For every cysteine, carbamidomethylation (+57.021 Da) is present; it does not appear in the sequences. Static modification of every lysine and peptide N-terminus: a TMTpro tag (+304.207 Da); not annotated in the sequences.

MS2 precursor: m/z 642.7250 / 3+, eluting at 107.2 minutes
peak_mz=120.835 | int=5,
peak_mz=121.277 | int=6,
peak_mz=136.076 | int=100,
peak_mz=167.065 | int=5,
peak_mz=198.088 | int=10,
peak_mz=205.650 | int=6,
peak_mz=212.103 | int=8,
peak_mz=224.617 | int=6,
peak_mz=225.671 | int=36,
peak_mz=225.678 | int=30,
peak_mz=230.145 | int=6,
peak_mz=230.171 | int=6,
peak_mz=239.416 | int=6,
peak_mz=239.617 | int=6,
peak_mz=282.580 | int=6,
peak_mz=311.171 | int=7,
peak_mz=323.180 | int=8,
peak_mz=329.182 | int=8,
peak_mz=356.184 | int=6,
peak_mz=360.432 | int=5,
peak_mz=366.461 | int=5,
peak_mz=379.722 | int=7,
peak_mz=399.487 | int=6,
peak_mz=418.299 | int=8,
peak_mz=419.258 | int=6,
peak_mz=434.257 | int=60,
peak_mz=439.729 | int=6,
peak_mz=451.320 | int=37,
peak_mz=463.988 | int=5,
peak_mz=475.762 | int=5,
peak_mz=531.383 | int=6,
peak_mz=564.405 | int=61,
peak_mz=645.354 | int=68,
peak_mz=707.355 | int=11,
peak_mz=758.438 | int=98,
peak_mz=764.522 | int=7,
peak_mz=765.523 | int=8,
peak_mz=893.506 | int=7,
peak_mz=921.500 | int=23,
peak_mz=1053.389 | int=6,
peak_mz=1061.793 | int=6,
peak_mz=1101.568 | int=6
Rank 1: EPNLYIQSILK [99%]
Mods: only the fixed ones
Elemental formula: C77[13C]14H150N16[15N]4O24
Theoretical neutral mass: 1925.1483 Da
Error: +2.5 ppm
Intensity explained: 67%
Bond coverage: 7 of 10
Protein: Ral GTPase-activating protein subunit beta (Ralgapb, P86410)
Precursor neutral mass: 1925.153 Da
Order taken from the database: P2-N3, I6-Q7, S8-I9
Fragment annotation:
peak_mz=120.835 | int=5 | annotation=?,
peak_mz=121.277 | int=6 | annotation=?,
peak_mz=136.076 | int=100 | annotation=imm(Y),
peak_mz=167.065 | int=5 | annotation=?,
peak_mz=198.088 | int=10 | annotation=?,
peak_mz=205.650 | int=6 | annotation=?,
peak_mz=212.103 | int=8 | annotation=internal PN,
peak_mz=224.617 | int=6 | annotation=?,
peak_mz=225.671 | int=36 | annotation=?,
peak_mz=225.678 | int=30 | annotation=?,
peak_mz=230.145 | int=6 | annotation=?,
peak_mz=230.171 | int=6 | annotation=?,
peak_mz=239.416 | int=6 | annotation=?,
peak_mz=239.617 | int=6 | annotation=?,
peak_mz=282.580 | int=6 | annotation=?,
peak_mz=311.171 | int=7 | annotation=internal IQS-H2O,
peak_mz=323.180 | int=8 | annotation=?,
peak_mz=329.182 | int=8 | annotation=internal IQS,
peak_mz=356.184 | int=6 | annotation=?,
peak_mz=360.432 | int=5 | annotation=?,
peak_mz=366.461 | int=5 | annotation=?,
peak_mz=379.722 | int=7 | annotation=?,
peak_mz=399.487 | int=6 | annotation=?,
peak_mz=418.299 | int=8 | annotation=?,
peak_mz=419.258 | int=6 | annotation=?,
peak_mz=434.257 | int=60 | annotation=b1,
peak_mz=439.729 | int=6 | annotation=?,
peak_mz=451.320 | int=37 | annotation=y1,
peak_mz=463.988 | int=5 | annotation=?,
peak_mz=475.762 | int=5 | annotation=?,
peak_mz=531.383 | int=6 | annotation=?,
peak_mz=564.405 | int=61 | annotation=y2,
peak_mz=645.354 | int=68 | annotation=b3,
peak_mz=707.355 | int=11 | annotation=?,
peak_mz=758.438 | int=98 | annotation=b4,
peak_mz=764.522 | int=7 | annotation=y4,
peak_mz=765.523 | int=8 | annotation=?,
peak_mz=893.506 | int=7 | annotation=a5,
peak_mz=921.500 | int=23 | annotation=b5,
peak_mz=1053.389 | int=6 | annotation=?,
peak_mz=1061.793 | int=6 | annotation=?,
peak_mz=1101.568 | int=6 | annotation=?

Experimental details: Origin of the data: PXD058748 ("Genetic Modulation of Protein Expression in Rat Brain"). Derived from Rattus norvegicus. Sample details: material: whole brain. The proteins were cleaved with trypsin. Mass spectrometer: Orbitrap Fusion. Fragmentation method: HCD.